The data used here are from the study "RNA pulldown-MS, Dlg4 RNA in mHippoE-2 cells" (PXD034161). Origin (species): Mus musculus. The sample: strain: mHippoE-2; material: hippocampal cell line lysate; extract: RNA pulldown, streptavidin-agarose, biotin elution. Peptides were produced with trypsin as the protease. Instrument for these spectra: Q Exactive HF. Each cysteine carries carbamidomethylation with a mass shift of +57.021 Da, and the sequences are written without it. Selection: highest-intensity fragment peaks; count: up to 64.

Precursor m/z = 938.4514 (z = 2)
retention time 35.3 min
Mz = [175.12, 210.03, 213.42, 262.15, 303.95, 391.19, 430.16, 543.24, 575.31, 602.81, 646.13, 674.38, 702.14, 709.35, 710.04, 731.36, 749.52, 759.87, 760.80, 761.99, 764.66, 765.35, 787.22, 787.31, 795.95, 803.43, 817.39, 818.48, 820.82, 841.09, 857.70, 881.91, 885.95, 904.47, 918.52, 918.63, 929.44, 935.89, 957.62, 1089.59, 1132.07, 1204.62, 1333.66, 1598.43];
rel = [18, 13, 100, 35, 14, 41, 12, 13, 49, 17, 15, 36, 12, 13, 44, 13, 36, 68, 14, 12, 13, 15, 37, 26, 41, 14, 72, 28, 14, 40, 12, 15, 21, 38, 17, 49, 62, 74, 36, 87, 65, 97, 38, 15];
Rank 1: LEDGQEN[Deamidated]GKTEVAIESR (near certain)
Monoisotopic mass: 1874.8858 Da
Mass error: +1.3 ppm
Intensity explained: 50%
Backbone bonds with an ion: 14 of 16
Source protein: tRNA-dihydrouridine(47) synthase [NAD(P)(+)]-like (Dus3l, Q91XI1)
Taxon: Mus musculus
Assignments:
| m/z | ion |
|---|---|
| 175.12 | y1 |
| 262.15 | y2 |
| 391.19 | y3 |
| 430.16 | int(EDGQ) |
| 543.24 | b5 |
| 575.31 | y5 |
| 602.81 | y11^2 |
| 674.38 | y6 |
| 731.36 | y13^2 |
| 759.87 | y14^2 |
| 787.31 | b7 |
| 803.43 | y7 |
| 817.39 | y15^2 |
| 881.91 | y16^2 |
| 904.47 | y8 |
| 929.44 | prec-18^2 |
| 1089.59 | y10 |
| 1204.62 | y11 |
| 1333.66 | y12 |